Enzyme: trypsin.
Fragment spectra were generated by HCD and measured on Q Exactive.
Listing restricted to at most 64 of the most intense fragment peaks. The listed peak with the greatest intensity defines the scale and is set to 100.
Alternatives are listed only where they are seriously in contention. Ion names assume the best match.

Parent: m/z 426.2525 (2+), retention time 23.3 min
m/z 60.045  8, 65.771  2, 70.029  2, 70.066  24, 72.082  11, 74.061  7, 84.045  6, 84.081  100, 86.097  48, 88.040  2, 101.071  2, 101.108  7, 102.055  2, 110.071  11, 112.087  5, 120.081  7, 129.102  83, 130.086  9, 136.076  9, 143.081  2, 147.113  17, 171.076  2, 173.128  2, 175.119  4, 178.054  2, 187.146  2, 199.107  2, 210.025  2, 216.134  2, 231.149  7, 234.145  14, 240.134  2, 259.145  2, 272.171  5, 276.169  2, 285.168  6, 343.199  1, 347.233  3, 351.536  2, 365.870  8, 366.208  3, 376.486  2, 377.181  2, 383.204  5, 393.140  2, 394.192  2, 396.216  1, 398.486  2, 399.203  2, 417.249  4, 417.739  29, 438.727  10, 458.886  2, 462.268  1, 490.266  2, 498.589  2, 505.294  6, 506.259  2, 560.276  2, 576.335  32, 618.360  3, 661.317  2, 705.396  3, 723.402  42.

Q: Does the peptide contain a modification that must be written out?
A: No, nothing to report.

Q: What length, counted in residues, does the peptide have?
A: It has 8 residues.

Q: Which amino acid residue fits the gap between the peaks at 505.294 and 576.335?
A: The peaks are 71.041 apart, matching alanine (A) with residue mass 71.037.

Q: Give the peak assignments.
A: Imm-S 60.045; Imm-K-NH3 84.081; Imm-L/I 86.097; a1 101.108; Imm-F 120.081; y1-H2O 129.102; y1-NH3 130.086; y1 147.113; y2-H2O 216.134; y2 234.145; b2-NH3 259.145; b2 276.169; int(ASAL) 343.199; int(FASA) 377.181; prec-H2O++ 417.249; prec-NH3++ 417.739; y5 505.294; y6 576.335; b6 618.360; b7 705.396; y7 723.402

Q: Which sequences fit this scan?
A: KFASALSK
ID confidence: 0.99

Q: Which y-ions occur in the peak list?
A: y1, y2, y5, y6 and y7.

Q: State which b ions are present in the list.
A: b2, b6 and b7.

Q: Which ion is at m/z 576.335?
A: The peak at m/z 576.335 is the ion y6, which here means the last 6 residues (ASALSK), charge 1+.

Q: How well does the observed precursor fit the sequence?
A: The m/z should be 426.2529 in theory, so the error is -0.9 ppm.